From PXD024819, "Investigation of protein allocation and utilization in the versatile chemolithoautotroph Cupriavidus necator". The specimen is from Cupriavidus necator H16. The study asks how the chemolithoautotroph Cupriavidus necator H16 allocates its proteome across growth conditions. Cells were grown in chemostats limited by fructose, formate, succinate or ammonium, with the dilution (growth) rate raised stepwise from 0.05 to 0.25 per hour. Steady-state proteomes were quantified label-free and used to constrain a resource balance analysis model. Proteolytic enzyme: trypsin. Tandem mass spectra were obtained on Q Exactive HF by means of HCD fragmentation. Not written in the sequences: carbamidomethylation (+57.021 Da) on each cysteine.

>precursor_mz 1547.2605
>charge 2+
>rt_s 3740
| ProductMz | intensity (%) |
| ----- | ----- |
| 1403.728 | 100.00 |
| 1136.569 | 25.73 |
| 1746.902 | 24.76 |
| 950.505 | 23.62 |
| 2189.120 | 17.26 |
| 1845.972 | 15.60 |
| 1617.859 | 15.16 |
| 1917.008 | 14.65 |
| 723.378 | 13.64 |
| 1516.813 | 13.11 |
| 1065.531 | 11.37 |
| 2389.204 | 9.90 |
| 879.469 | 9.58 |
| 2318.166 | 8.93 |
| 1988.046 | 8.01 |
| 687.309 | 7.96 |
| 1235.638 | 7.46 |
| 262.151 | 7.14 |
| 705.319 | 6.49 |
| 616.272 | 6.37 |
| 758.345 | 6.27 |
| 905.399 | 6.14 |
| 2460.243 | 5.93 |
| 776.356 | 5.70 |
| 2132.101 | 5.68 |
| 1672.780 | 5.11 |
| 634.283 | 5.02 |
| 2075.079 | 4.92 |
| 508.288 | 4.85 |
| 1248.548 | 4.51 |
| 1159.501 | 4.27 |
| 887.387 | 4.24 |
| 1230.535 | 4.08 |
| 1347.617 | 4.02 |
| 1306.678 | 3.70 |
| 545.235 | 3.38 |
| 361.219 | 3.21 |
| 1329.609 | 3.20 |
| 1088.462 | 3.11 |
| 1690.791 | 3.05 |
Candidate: GTAFDAAAAEGGSAAVETLPAVADAGVSQFVSR (confidence 99%)
Mods: none; Formula: C133H209N37O48; Bond coverage: 23 of 32; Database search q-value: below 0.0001; Organism: Cupriavidus necator
Matched peaks:
1403.728  y14+
1136.569  y11+
1746.902  y17+
950.505  y9+
2189.120  y23+
1845.972  y18+
1617.859  y16+
1917.008  y19+
723.378  y6+
1516.813  y15+
1065.531  y10+
2389.204  y25+
879.469  y8+
2318.166  y24+
1988.046  y20+
687.309  b8-H2O+
1235.638  y12+
262.151  y2+
705.319  b8+
616.272  b7-H2O+
758.345  b9-H2O+
905.399  b10+
2460.243  y26+
776.356  b9+
2132.101  y22+
1672.780  b19-H2O+
634.283  b7+
2075.079  y21+
508.288  y4+
1248.548  b15+
1159.501  b14-H2O+
887.387  b10-H2O+
1230.535  b15-H2O+
1347.617  b16+
1306.678  y13+
545.235  b6-H2O+
361.219  y3+
1329.609  b16-H2O+
1088.462  b13-H2O+
1690.791  b19+